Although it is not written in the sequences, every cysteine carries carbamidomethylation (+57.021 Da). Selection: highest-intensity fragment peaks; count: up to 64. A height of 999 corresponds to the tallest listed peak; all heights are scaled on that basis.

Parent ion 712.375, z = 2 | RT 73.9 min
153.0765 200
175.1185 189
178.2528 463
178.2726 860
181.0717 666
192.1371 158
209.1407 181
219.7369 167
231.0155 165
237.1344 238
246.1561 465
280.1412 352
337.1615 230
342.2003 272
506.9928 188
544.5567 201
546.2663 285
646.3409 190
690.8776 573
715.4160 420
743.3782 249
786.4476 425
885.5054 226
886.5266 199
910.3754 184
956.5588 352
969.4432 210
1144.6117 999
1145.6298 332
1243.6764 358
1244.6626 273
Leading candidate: [Carbamyl]-HVGMAVAGLLADAR (fairly high, 85%)
Modified residues: carbamylation on the N-terminus; Formula: C60H102N20O18S; Calculated monoisotopic mass: 1422.7402 Da; Share of listed intensity explained: 48%; Bond coverage: 9 of 13; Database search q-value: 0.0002; Protein match: Proteasome subunit alpha type-3 (Psma3, O70435); Residues: 73-86; Residues whose order the peaks leave open: G8-D12
Marked peaks: {"1144.61": "y12", "181.07": "b1", "246.16": "y2", "786.45": "y8", "715.42": "y7", "1243.68": "y13", "280.14": "b2", "956.56": "y10", "337.16": "b3", "885.51": "y9", "153.08": "a1", "175.12": "y1"}

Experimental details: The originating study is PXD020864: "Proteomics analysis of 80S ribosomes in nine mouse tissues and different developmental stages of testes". Taxon: Mus musculus. Recorded for this sample: material: liver; time: adult; extract: 80S ribosome (monosome) proteins. Proteolysis: trypsin. Acquisition details: instrument Orbitrap Fusion Lumos, fragmentation HCD.